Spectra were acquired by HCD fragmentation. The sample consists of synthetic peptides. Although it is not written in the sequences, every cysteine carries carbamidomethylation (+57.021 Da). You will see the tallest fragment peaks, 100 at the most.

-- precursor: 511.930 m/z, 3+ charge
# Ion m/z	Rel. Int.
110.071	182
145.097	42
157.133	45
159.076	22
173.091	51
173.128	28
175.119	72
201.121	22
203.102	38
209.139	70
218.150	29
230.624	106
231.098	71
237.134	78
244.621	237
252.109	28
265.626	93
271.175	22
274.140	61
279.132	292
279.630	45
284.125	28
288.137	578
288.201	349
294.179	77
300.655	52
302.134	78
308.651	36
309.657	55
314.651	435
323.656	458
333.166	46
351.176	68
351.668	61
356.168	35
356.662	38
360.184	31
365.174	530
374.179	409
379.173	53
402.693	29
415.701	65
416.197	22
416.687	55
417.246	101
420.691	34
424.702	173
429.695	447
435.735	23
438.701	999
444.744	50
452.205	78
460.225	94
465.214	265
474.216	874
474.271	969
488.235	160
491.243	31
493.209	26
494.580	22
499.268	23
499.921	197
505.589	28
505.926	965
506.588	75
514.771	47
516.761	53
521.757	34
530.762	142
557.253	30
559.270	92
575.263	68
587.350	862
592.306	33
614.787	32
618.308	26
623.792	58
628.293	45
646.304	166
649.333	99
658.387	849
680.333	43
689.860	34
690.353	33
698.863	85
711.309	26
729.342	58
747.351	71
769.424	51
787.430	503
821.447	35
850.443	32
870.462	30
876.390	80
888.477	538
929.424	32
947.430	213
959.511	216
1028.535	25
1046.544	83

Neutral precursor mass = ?
(m/z − 1.00728) × 3 = 1532.768 Da.

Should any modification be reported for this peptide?
No, nothing to report.

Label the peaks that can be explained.
H immonium at 110.071, int. AT-CO at 145.097, int. SA at 159.076, int. AT at 173.091, y1 at 175.119, int. TE-CO at 203.102, a2 at 209.139, int. TE at 231.098, b2 at 237.134, b4^2 at 244.621, int. NH at 252.109, y2-NH3 at 271.175, b5-H2O^2 at 279.132, int. ATE-H2O at 284.125, b5^2 at 288.137, y2 at 288.201, y5^2 at 294.179, int. ATE at 302.134, b6-H2O^2 at 314.651, b6^2 at 323.656, b3-H2O at 333.166, b3 at 351.176, b7-H2O^2 at 365.174, b7^2 at 374.179, y3 at 417.246, b8-H2O^2 at 429.695, y8-H2O^2 at 435.735, b8^2 at 438.701, y8^2 at 444.744, b9-H2O^2 at 465.214, b9^2 at 474.216, y4 at 474.271, b4 at 488.235, p-H2O^3 at 505.926, y10-H2O^2 at 514.771, b10-H2O^2 at 521.757, b10^2 at 530.762, b5-H2O at 557.253, b11^2 at 559.270, b5 at 575.263, y5 at 587.350, y11^2 at 592.306, b12-H2O^2 at 614.787, a6 at 618.308, b12^2 at 623.792, b6-H2O at 628.293, b6 at 646.304, y12^2 at 649.333, y6 at 658.387, b13^2 at 680.333, y13-H2O^2 at 689.860, y13-NH3^2 at 690.353, y13^2 at 698.863, b7-H2O at 729.342, b7 at 747.351, y7-H2O at 769.424, y7 at 787.430, y8-H2O at 870.462, b8 at 876.390, y8 at 888.477, b9-H2O at 929.424, b9 at 947.430, y9 at 959.511, y10-H2O at 1028.535, y10 at 1046.544

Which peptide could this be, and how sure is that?
#1 HVNHSATEALGELR, 99%

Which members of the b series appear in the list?
b2, b3, b4, b5, b6, b7, b8, b9, b10, b11, b12 and b13.